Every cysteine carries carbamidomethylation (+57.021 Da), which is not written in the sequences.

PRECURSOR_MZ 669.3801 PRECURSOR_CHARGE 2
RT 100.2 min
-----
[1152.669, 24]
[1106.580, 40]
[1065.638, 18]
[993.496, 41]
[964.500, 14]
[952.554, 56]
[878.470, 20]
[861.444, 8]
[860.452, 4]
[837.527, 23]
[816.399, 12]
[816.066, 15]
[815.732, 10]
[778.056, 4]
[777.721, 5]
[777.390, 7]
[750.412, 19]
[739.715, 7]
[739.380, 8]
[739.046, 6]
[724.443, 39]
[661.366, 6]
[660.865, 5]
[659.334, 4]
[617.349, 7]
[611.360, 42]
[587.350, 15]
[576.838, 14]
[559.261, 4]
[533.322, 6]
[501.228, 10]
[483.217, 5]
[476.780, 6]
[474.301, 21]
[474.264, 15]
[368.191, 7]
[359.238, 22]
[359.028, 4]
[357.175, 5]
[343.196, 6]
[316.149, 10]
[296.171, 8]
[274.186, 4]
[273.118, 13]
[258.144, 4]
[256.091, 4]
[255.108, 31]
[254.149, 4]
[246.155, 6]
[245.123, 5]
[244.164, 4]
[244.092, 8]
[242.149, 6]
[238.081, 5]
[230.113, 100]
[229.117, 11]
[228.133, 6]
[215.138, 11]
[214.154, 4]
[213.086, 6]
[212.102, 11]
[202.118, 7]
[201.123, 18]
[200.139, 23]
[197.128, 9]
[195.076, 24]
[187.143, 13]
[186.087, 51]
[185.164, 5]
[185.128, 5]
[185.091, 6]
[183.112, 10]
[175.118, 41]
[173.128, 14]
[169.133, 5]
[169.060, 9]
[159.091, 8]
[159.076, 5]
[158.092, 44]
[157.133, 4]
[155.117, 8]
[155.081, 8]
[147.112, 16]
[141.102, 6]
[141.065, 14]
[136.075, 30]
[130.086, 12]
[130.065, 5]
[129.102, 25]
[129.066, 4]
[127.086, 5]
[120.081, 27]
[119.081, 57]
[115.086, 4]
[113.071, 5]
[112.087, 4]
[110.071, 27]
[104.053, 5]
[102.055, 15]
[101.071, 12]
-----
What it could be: {"NASIDILHSIVR": 0.99}
Modifications: none
Mass error: -0.5 ppm
Intensity explained: 37%
Bonds covered: 9 of 11
Protein: Proteasome 26S subunit, non-ATPase 11b (PSMD11, A0A671XNT5)
Protein positions: 21-32
Order not fixed by the main ion series: N1-A2, S9-I10
Fragment assignments: 110.071 is immonium H | 112.087 is immonium R-NH3 | 158.092 is a2 | 169.060 is b2-NH3 | 175.118 is y1 | 186.087 is b2 | 245.123 is a3 | 255.108 is b3-H2O | 256.091 is b3-NH3 | 273.118 is b3 | 274.186 is y2 | 316.149 is int. SID | 368.191 is b4-H2O | 474.301 is y4 | 476.780 is y8²⁺ | 483.217 is b5-H2O | 501.228 is b5 | 533.322 is y9²⁺ | 576.838 is y10²⁺ | 611.360 is y5 | 660.865 is parent-NH3²⁺ | 661.366 is parent-NH3²⁺ M+1 | 724.443 is y6 | 837.527 is y7 | 952.554 is y8 | 1065.638 is y9 | 1152.669 is y10
Probably co-isolated: TQIDQYIDLAR, 2+, precursor 668.35. Ions: 230.113 is b2 | 246.155 is y2 | 343.196 is b3 | 359.238 is y3 | 474.264 is y4 | 587.350 is y5 | 750.412 is y6 | 878.470 is y7 | 993.496 is y8 | 1106.580 is y9

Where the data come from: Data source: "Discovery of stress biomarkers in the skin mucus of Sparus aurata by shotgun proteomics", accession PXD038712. Sample organism: Sparus aurata. Experimental condition: material: skin mucus; treatment: hypoxia. Protein digestion was performed with trypsin. The instrument used was Q Exactive.